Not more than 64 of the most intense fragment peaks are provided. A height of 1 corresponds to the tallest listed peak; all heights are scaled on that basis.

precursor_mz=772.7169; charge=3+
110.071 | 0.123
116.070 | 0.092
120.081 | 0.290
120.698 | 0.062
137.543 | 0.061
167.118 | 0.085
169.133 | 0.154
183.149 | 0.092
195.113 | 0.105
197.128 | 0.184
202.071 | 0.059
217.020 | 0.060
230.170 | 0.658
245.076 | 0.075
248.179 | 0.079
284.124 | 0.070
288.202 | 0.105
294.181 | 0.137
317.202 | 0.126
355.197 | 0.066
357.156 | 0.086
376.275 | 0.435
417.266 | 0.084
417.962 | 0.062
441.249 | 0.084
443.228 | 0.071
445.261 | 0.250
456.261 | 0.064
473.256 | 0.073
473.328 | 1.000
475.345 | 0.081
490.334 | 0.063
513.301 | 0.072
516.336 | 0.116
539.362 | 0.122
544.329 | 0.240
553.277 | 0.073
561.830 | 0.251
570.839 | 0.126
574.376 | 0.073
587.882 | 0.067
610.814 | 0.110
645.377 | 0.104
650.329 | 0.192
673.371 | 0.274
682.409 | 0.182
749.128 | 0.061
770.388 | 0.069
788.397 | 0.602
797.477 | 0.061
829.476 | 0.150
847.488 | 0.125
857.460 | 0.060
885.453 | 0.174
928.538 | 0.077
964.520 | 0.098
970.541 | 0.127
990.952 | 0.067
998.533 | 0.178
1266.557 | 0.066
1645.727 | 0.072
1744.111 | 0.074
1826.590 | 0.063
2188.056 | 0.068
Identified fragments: 376.275 y1, 473.328 y2, 317.202 b1, 445.261 b2, 544.329 b3, 673.371 b4, 788.397 b5, 885.453 b6, 998.533 b7, 610.814 y9-H3PO4²⁺, 770.388 b5-H2O, 417.266 a2, 516.336 a3, 645.377 a4, 857.460 a6, 970.541 a7, 167.118 int PP-CO, 169.133 int PV-CO, 195.113 int PP, 197.128 int PV, 245.076 int ED, 294.181 int PPV, 441.249 int PPVF, 120.081 Imm-F, 230.170 whole tag
Possible sequences: {"[+229.1629]-SQVEDPLPPVFS[+79.9663]GT[+79.9663]PK[+229.1629]": "near certain, 99%"}
Modifications: a TMT 6/10/11-plex tag on the N-terminus, phosphorylation on S12, phosphorylation on T14 and a TMT 6/10/11-plex tag on K16
Theoretical neutral mass: 2315.1257 Da
Observed mass: 2315.129 Da

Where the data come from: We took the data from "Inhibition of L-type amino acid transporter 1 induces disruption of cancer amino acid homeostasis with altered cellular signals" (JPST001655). Species of origin: Homo sapiens. Sample details: material: biliary tract cancer cells; strain: KKU-100; time: 15 min; extract: Fe(III)-IMAC phosphopeptide enrichment. enzyme=trypsin. What were the spectra measured on? Q Exactive.